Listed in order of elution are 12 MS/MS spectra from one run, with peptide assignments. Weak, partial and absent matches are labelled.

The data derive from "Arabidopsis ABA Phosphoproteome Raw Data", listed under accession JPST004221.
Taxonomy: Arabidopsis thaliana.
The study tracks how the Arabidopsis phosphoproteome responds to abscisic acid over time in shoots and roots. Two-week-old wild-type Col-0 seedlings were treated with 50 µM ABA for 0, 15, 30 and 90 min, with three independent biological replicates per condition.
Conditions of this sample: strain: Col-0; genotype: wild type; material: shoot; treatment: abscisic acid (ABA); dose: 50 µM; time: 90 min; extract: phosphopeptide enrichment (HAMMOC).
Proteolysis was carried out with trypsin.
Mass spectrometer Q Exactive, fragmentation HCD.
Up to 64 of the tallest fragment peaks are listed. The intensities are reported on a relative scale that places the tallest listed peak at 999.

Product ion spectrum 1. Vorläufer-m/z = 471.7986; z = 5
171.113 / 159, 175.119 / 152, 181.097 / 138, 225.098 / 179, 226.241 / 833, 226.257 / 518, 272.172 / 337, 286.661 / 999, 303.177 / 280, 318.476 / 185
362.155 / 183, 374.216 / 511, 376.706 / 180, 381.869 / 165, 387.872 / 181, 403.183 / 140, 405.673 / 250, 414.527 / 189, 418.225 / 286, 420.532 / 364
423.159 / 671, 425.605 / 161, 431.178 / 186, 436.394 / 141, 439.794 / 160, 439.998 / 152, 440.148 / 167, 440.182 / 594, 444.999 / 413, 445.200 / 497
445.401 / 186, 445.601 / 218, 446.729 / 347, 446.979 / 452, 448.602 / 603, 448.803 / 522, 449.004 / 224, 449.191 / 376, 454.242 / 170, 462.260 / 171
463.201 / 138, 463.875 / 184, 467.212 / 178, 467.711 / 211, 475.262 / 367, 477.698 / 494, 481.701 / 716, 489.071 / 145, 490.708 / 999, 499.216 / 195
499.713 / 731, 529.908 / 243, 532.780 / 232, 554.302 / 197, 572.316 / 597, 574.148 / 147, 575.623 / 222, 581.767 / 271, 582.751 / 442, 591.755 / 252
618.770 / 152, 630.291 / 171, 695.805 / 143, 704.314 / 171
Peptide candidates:
1. HSHHHSSSTPSAAT(ph)PT(ph)PTAGAR, 0.85
2. HSHHHSSSTPS(ph)AATPT(ph)PTAGAR, 0.05
Too few site-determining ions to place the modification firmly.
Peaks accounted for, assuming the first:
175.12: y1
225.10: b2
286.66: y6²⁺
303.18: y3
362.16: b3
374.22: y4
376.71: y8-H3PO4²⁺
405.67: b7²⁺
440.18: b8-H2O²⁺
449.19: b8²⁺
467.21: y9-H3PO4²⁺
467.71: y9-H3PO4²⁺ iso1
475.26: y5
490.71: b9-H2O²⁺
499.22: b4
499.71: b9²⁺
554.30: y6-H2O
572.32: y6
581.77: y12-H3PO4²⁺
582.75: b11-H2O²⁺
591.76: b11²⁺
630.29: y13-H3PO4²⁺
704.31: b14-H3PO4²⁺

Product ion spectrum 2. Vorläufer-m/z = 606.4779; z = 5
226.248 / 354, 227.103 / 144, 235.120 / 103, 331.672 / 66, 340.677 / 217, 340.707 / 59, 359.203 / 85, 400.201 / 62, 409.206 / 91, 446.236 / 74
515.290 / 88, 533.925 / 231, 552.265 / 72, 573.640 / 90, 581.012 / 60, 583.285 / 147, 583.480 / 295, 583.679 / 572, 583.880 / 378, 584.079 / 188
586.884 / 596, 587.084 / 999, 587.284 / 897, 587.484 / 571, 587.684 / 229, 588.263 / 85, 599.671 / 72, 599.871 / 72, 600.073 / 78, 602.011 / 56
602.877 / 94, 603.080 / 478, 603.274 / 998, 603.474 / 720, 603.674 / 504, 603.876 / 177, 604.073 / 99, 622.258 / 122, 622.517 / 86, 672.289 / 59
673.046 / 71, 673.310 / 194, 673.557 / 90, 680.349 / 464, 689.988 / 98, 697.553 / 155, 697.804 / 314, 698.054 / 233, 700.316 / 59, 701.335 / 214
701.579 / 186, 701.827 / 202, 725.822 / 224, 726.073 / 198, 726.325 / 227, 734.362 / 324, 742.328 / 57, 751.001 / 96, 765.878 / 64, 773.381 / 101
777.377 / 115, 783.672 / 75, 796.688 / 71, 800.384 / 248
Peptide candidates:
1. KLTTVHSDNNNRNEFS(ph)HHHPHSPSR, 0.40
2. KLTTVHS(ph)DNNNRNEFSHHHPHSPSR, 0.35
3. KLTT(ph)VHSDNNNRNEFSHHHPHSPSR, 0.05
4. KLT(ph)TVHSDNNNRNEFSHHHPHSPSR, 0.05
Too few site-determining ions to place the modification firmly.
Peaks accounted for, assuming the first:
331.67: y6-H2O²⁺
340.68: y6²⁺
340.71: b6²⁺
359.20: y3
400.20: y7-H2O²⁺
409.21: y7²⁺
446.24: y4
586.88: p-H3PO4⁵⁺
587.08: p-H3PO4⁵⁺ iso1
587.28: p-H3PO4⁵⁺ iso2
587.48: p-H3PO4⁵⁺ iso3
602.88: p-H2O⁵⁺
680.35: y6
783.67: b19³⁺
800.38: y7-NH3

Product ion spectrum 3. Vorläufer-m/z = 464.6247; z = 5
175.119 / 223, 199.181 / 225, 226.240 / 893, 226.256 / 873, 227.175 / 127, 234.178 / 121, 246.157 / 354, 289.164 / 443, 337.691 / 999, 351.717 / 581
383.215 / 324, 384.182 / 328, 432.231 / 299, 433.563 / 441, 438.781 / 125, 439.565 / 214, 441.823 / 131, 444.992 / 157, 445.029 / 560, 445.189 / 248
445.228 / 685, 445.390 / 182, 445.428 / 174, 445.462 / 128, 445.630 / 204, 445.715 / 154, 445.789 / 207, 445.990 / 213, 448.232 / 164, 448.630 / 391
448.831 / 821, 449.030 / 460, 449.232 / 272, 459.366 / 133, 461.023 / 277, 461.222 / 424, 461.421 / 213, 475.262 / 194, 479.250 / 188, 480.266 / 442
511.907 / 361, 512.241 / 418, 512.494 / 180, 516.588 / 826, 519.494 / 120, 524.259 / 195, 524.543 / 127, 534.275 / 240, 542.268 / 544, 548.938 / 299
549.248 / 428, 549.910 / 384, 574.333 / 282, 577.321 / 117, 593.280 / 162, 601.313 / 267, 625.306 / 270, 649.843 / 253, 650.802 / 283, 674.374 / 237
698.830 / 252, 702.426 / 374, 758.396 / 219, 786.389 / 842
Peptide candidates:
1. NRPSSPFHPSQSRS(ph)PPPHAR, 0.55
2. NRPSSPFHPSQS(ph)RSPPPHAR, 0.25
3. NRPSSPFHPS(ph)QSRSPPPHAR, 0.20
Too few site-determining ions to place the modification firmly.
Peaks accounted for, assuming the first:
175.12: y1
246.16: y2
289.16: y5²⁺
337.69: y6²⁺
383.22: y3
445.03: p-H3PO4⁵⁺
445.23: p-H3PO4⁵⁺ iso1
445.43: p-H3PO4⁵⁺ iso2
445.63: p-H3PO4⁵⁺ iso3
461.02: p-H2O⁵⁺
461.22: p-NH3⁵⁺
461.42: p-NH3⁵⁺ iso1
480.27: y4
511.91: y13³⁺
512.24: y13³⁺ iso1
524.26: b5-H2O
542.27: b5
549.25: b14³⁺
577.32: y5
593.28: y15³⁺
601.31: y11-H3PO4²⁺
649.84: y12-H3PO4²⁺
674.37: y6
698.83: y12²⁺
758.40: a7
786.39: b7

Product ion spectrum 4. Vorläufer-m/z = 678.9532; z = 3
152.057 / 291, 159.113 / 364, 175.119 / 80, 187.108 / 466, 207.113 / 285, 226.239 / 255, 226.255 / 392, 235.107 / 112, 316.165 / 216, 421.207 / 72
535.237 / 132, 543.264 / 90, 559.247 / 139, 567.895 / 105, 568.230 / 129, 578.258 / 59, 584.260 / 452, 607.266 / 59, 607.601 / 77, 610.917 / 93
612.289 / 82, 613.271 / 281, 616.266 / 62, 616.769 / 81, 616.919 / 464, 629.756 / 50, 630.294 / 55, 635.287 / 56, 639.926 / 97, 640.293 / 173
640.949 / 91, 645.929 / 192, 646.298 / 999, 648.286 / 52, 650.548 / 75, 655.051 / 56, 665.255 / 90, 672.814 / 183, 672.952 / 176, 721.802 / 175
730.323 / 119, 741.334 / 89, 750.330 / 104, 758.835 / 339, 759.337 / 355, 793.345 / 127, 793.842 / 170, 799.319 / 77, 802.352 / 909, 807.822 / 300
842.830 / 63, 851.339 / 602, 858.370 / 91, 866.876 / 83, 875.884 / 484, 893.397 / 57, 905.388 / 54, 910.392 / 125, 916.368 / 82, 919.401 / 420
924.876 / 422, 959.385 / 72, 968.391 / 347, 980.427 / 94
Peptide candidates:
1. VSFSGDLNHSGS(ph)HSGSHSR, 0.70
2. VSFSGDLNHS(ph)GSHSGSHSR, 0.20
3. VSFSGDLNHSGSHS(ph)GSHSR, 0.10
Too few site-determining ions to place the modification firmly.
Peaks accounted for, assuming the first:
159.11: a2
175.12: y1
187.11: b2
235.11: y4-NH3²⁺
316.17: b3-H2O
421.21: b4
543.26: y5
559.25: y11-H3PO4²⁺
567.90: y16³⁺
568.23: y16³⁺ iso1
612.29: y6-H2O
613.27: y6-NH3
616.27: y12-H3PO4²⁺
616.77: y12-H3PO4²⁺ iso1
616.92: y17³⁺
630.29: y6
645.93: y18³⁺
646.30: p-H3PO4³⁺
665.26: y12²⁺
672.81: y13-H3PO4²⁺
672.95: p-H2O³⁺
721.80: y13²⁺
730.32: y14-H3PO4²⁺
750.33: y7-NH3
758.84: y15-H3PO4²⁺
759.34: y15-H3PO4²⁺ iso1
799.32: y15-NH3²⁺
802.35: y16-H3PO4²⁺
807.82: y15²⁺
842.83: y16-NH3²⁺
851.34: y16²⁺
875.88: y17-H3PO4²⁺
893.40: y9-H3PO4
916.37: y17-NH3²⁺
919.40: y18-H3PO4²⁺
924.88: y17²⁺
959.39: y18-H2O²⁺
968.39: y18²⁺
980.43: y10-H3PO4

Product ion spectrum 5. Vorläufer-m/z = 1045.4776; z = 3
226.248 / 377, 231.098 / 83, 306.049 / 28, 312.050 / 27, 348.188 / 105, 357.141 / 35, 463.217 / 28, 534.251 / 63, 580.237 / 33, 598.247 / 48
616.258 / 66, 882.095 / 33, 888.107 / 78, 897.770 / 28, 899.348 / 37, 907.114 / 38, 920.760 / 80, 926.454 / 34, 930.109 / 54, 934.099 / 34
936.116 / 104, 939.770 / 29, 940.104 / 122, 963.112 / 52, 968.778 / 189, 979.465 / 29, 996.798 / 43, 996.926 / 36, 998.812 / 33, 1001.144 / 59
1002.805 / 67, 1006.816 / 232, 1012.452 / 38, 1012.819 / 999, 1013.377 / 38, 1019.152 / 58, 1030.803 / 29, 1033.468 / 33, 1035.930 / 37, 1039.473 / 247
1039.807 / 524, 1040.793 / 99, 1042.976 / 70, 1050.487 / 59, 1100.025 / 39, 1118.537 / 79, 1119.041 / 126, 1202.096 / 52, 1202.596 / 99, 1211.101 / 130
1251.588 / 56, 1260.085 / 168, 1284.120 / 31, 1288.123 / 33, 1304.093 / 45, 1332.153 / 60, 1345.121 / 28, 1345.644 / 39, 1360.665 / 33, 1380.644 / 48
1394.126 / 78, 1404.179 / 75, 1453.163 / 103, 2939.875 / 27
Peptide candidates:
1. TESGPGSPSHLSNRPSSGGSVTRPS(ph)TADSNK, 0.55
2. TESGPGSPSHLSNRPSSGGSVTRPST(ph)ADSNK, 0.30
Too few site-determining ions to place the modification firmly.
Peaks accounted for, assuming the first:
231.10: b2
348.19: y3
357.14: b4-H2O
463.22: y4
534.25: y5
598.25: b7-H2O
616.26: b7
899.35: y8
939.77: y28³⁺
968.78: y29³⁺
1012.82: p-H3PO4³⁺
1039.47: p-H2O³⁺
1039.81: p-NH3³⁺
1042.98: y20²⁺
1050.49: b11
1118.54: b23²⁺
1119.04: y22-H3PO4²⁺
1211.10: y24-H3PO4²⁺
1251.59: y24-NH3²⁺
1260.09: y24²⁺
1345.12: b28-H3PO4²⁺
1380.64: y27²⁺
1394.13: b28²⁺

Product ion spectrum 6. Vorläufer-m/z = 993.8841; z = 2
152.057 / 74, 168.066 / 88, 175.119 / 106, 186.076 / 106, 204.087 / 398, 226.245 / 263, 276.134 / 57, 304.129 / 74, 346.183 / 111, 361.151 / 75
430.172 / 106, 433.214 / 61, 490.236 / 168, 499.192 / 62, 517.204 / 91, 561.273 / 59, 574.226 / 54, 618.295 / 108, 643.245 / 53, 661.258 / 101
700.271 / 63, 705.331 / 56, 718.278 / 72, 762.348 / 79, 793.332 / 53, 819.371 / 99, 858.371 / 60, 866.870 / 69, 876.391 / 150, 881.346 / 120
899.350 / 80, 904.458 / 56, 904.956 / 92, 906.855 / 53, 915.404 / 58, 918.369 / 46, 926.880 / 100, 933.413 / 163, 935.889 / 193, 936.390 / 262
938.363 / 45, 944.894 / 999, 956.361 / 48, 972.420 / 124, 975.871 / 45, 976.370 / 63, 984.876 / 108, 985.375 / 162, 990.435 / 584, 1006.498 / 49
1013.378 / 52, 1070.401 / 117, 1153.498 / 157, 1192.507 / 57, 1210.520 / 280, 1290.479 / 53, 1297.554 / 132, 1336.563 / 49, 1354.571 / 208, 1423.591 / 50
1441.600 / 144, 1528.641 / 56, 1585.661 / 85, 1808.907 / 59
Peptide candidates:
1. SS(ph)FGSSGSGYGGGGGSGAGSGNR, 0.65
2. S(ph)SFGSSGSGYGGGGGSGAGSGNR, 0.30
Too few site-determining ions to place the modification firmly.
Peaks accounted for, assuming the first:
175.12: y1
304.13: b3-H3PO4
346.18: y3
361.15: b4-H3PO4
433.21: y4
490.24: y5
561.27: y6
618.30: y7
705.33: y8
762.35: y9
793.33: y20²⁺
819.37: y10
866.87: y21²⁺
876.39: y11
899.35: b10-H3PO4
915.40: y12-H2O
933.41: y12
944.89: p-H3PO4²⁺
972.42: y13-H2O
984.88: p-H2O²⁺
985.38: p-NH3²⁺
990.44: y13
1153.50: y14
1192.51: y15-H2O
1210.52: y15
1297.55: y16
1336.56: y17-H2O
1354.57: y17
1423.59: y18-H2O
1441.60: y18
1528.64: y19
1585.66: y20

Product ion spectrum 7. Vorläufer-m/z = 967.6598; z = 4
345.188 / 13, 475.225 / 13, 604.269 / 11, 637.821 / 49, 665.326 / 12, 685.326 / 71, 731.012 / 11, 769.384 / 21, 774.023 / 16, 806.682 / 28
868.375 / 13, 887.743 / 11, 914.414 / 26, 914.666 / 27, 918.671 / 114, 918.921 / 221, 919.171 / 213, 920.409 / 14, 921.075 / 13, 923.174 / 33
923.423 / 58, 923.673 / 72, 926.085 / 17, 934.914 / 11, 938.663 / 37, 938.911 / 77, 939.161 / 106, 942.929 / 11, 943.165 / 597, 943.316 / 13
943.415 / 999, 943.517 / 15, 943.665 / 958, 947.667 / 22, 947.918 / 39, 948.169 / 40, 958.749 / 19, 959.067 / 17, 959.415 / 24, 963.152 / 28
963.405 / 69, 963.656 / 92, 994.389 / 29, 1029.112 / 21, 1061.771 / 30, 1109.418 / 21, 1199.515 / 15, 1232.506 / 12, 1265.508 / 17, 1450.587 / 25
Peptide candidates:
1. STRPQDAGPHARPPS(ph)SSGRS(ph)VEGQGVDC(cam)TEEANDR, 0.25
2. STRPQDAGPHARPPS(ph)S(ph)SGRSVEGQGVDC(cam)TEEANDR, 0.25
3. STRPQDAGPHARPPS(ph)SS(ph)GRSVEGQGVDC(cam)TEEANDR, 0.20
4. STRPQDAGPHARPPSS(ph)SGRS(ph)VEGQGVDC(cam)TEEANDR, 0.05
Too few site-determining ions to place the modification firmly.
Peaks accounted for, assuming the first:
345.19: b3
475.23: y4
604.27: y5
637.82: b12²⁺
685.33: b6
769.38: b15-H3PO4²⁺
806.68: b22³⁺
868.38: b24³⁺
920.41: b26³⁺
943.17: p-H3PO4⁴⁺
943.42: p-H3PO4⁴⁺ iso1
943.67: p-H3PO4⁴⁺ iso2
958.75: b27³⁺
963.15: p-H2O⁴⁺
963.41: p-NH3⁴⁺
963.66: p-NH3⁴⁺ iso1
994.39: y8
1061.77: y29³⁺
1109.42: y9
1265.51: y11
1450.59: y13

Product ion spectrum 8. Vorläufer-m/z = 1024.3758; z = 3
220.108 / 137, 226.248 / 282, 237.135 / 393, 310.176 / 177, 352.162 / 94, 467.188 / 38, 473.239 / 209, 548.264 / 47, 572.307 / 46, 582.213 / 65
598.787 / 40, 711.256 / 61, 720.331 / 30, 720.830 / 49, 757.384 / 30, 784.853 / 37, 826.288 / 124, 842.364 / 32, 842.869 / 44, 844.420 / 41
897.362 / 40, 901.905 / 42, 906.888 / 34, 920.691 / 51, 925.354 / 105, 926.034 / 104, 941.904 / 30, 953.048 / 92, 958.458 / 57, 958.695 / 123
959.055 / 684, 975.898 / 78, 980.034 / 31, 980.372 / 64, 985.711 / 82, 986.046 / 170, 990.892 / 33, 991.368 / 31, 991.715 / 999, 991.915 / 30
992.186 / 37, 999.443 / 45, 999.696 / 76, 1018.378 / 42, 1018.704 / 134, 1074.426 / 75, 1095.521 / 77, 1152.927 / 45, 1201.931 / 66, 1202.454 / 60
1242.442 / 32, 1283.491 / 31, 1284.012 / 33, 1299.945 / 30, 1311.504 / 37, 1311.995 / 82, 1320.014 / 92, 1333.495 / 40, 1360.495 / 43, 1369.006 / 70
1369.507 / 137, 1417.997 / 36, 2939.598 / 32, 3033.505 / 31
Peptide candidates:
1. VHDDDEDVS(ph)S(ph)EDENETHNSNAVYYK, 0.99
Peaks accounted for:
237.14: b2
310.18: y2
352.16: b3
467.19: b4
473.24: y3
548.26: y9²⁺
572.31: y4
582.21: b5
598.79: y10²⁺
711.26: b6
720.33: y12²⁺
720.83: y12²⁺ iso1
757.38: y6
784.85: y13²⁺
826.29: b7
842.36: y14²⁺
842.87: y14²⁺ iso1
844.42: y7
897.36: a8
906.89: y15²⁺
925.35: b8
958.46: y8
991.72: p-H3PO4³⁺
1018.38: p-H2O³⁺
1018.70: p-NH3³⁺
1074.43: y18-H3PO4²⁺
1095.52: y9
1299.95: b22²⁺
1311.50: y22-H3PO4²⁺
1312.00: y22-H3PO4²⁺ iso1
1369.01: y23-H3PO4²⁺
1369.51: y23-H3PO4²⁺ iso1
1418.00: y23²⁺

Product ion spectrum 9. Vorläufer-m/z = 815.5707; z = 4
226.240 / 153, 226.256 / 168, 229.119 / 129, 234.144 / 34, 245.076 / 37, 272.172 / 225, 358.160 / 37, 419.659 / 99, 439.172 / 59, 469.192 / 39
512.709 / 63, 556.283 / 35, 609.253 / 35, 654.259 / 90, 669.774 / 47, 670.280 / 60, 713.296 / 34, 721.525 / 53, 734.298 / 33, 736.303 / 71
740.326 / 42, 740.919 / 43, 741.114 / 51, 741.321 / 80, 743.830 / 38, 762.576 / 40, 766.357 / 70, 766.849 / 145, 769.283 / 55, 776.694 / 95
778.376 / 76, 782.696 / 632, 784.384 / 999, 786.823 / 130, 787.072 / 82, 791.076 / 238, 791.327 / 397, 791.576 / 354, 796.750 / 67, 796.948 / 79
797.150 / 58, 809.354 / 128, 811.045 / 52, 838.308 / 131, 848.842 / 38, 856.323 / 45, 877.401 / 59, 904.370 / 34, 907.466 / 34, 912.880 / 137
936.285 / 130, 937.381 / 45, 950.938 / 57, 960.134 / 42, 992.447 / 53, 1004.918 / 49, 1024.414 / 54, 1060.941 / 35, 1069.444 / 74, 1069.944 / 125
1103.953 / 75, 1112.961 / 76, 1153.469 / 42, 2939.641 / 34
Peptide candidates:
1. LDEEDEDDDKHLNQQPSESVS(ph)DSQS(ph)PR, 0.90
Peaks accounted for:
229.12: b2
272.17: y2
358.16: b3
419.66: y7-H3PO4²⁺
439.17: y3
469.19: b4-H2O
512.71: y9-H3PO4²⁺
556.28: y5-H3PO4
654.26: y5
670.28: b17³⁺
713.30: b18³⁺
769.28: y6
791.08: p-H3PO4⁴⁺
791.33: p-H3PO4⁴⁺ iso1
791.58: p-H3PO4⁴⁺ iso2
838.31: y7-H3PO4
848.84: b14²⁺
904.37: b15-NH3²⁺
912.88: b15²⁺
936.29: y7
937.38: y8-H3PO4
1004.92: b17²⁺
1024.41: y9-H3PO4
1060.94: b18-NH3²⁺
1069.44: b18²⁺
1069.94: b18²⁺ iso1
1103.95: b19-H2O²⁺
1112.96: b19²⁺

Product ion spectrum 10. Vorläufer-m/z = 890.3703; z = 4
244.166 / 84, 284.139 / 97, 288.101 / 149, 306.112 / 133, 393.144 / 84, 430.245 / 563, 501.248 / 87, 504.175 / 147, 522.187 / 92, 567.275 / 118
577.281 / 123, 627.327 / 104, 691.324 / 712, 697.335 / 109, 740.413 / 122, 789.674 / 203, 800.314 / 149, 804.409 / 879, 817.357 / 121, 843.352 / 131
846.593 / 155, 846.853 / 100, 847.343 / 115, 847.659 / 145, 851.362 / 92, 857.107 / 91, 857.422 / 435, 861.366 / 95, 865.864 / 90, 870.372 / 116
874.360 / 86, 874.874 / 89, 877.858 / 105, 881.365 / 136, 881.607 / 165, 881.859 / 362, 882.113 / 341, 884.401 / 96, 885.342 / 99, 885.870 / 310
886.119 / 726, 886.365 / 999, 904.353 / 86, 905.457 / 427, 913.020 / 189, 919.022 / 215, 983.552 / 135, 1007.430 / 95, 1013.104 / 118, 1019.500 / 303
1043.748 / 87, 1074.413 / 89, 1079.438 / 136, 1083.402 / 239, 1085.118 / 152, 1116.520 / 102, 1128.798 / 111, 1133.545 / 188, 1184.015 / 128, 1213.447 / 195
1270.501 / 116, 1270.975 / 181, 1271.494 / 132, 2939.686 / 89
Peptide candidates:
1. GTM(ox)SESSC(cam)GGGHGS(ph)PIHQSTGGPYNNTINM(ox)PWK, 0.60
2. GTM(ox)SESS(ph)C(cam)GGGHGSPIHQSTGGPYNNTINM(ox)PWK, 0.10
3. GTM(ox)SESSC(cam)GGGHGSPIHQS(ph)TGGPYNNTINM(ox)PWK, 0.10
4. GTM(ox)SES(ph)SC(cam)GGGHGSPIHQSTGGPYNNTINM(ox)PWK, 0.05
Too few site-determining ions to place the modification firmly.
Peaks accounted for, assuming the first:
284.14: int. PW
288.10: b3-H2O
306.11: b3
393.14: b4
430.25: y3
501.25: y8-H2O²⁺
504.18: b5-H2O
522.19: b5
567.28: y9²⁺
577.28: y4
627.33: y5-CH4SO
691.32: y5
697.34: y11²⁺
740.41: y6-CH4SO
804.41: y6
885.34: b26³⁺
885.87: p-H2O⁴⁺
886.12: p-NH3⁴⁺
886.37: p-NH3⁴⁺ iso1
905.46: y7
919.02: b27³⁺
1013.10: y28³⁺
1019.50: y8
1043.75: b30³⁺
1083.40: b22²⁺
1085.12: y30³⁺
1116.52: y9-NH3
1133.55: y9

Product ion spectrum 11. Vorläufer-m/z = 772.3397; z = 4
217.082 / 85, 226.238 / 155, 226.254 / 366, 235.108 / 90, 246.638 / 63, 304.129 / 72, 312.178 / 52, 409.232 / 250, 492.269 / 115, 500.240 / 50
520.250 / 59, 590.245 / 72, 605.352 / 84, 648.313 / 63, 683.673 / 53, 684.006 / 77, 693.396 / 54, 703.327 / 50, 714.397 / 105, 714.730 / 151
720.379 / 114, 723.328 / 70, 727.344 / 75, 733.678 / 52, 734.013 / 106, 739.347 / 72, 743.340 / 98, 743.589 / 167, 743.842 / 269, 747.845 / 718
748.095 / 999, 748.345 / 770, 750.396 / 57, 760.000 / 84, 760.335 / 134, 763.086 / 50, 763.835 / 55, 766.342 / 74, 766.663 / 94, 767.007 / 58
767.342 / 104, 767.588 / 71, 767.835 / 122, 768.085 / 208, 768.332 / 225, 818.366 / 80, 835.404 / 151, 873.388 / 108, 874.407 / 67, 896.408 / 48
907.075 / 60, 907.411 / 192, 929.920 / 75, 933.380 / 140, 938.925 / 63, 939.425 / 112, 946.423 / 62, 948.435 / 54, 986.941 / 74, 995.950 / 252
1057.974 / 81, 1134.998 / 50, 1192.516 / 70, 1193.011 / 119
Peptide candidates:
1. FSSLEKPQFDHQNSSGSNYDDLT(ph)PHR, 0.90
Peaks accounted for:
235.11: b2
246.64: y4-H3PO4²⁺
304.13: b3-H2O
312.18: y2
409.23: y3
492.27: y4-H3PO4
520.25: b13³⁺
590.25: y4
605.35: y5-H3PO4
703.33: y5
720.38: y6-H3PO4
747.85: p-H3PO4⁴⁺
748.10: p-H3PO4⁴⁺ iso1
748.35: p-H3PO4⁴⁺ iso2
767.84: p-H2O⁴⁺
768.09: p-NH3⁴⁺
768.33: p-NH3⁴⁺ iso1
818.37: y6
835.40: y7-H3PO4
929.92: b17-H2O²⁺
933.38: y7
938.93: b17²⁺
939.43: b17²⁺ iso1
986.94: b18-H2O²⁺
995.95: b18²⁺
1135.00: b20²⁺
1192.52: b21²⁺
1193.01: b21²⁺ iso1

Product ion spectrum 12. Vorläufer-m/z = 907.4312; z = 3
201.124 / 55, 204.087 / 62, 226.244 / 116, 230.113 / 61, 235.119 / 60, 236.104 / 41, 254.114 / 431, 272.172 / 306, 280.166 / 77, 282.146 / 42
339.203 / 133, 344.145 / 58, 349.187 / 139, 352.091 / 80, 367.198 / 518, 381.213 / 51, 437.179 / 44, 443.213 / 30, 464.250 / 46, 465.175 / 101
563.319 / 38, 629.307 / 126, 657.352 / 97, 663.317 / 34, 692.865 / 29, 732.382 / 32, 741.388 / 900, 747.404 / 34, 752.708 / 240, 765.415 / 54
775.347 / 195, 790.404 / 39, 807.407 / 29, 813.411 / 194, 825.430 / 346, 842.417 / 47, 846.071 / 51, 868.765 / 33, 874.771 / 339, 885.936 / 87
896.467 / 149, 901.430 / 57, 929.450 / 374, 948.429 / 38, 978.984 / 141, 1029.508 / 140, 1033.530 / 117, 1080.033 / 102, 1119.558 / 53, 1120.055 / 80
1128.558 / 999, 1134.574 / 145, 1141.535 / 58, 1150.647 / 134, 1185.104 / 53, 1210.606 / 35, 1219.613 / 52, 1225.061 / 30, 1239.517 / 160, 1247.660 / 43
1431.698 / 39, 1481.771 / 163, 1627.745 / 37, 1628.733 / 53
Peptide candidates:
1. SPS(ph)LPTTVSSSDPHLTHAPVPMEPR, 0.65
2. S(ph)PSLPTTVSSSDPHLTHAPVPMEPR, 0.35
Too few site-determining ions to place the modification firmly.
Peaks accounted for, assuming the first:
201.12: int. TV
235.12: int. PH
254.11: b3-H3PO4
272.17: y2
352.09: b3
367.20: b4-H3PO4
437.18: a4
464.25: b5-H3PO4
465.18: b4
629.31: y5
657.35: int. PHLTHA
692.87: y12²⁺
732.38: y13-H2O²⁺
741.39: y13²⁺
765.42: b8-H3PO4
790.40: y22³⁺
825.43: y7
842.42: y15²⁺
846.07: y23³⁺
874.77: p-H3PO4³⁺
885.94: y16²⁺
896.47: y8
901.43: p-H2O³⁺
929.45: y17²⁺
948.43: b18²⁺
978.98: y18²⁺
1029.51: y19²⁺
1033.53: y9
1080.03: y20²⁺
1119.56: y21-H2O²⁺
1120.06: y21-NH3²⁺
1128.56: y21²⁺
1134.57: y10
1141.54: b12-H3PO4
1185.10: y22²⁺
1219.61: y23-H3PO4²⁺
1225.06: b23²⁺
1239.52: b12
1247.66: y11
1481.77: y13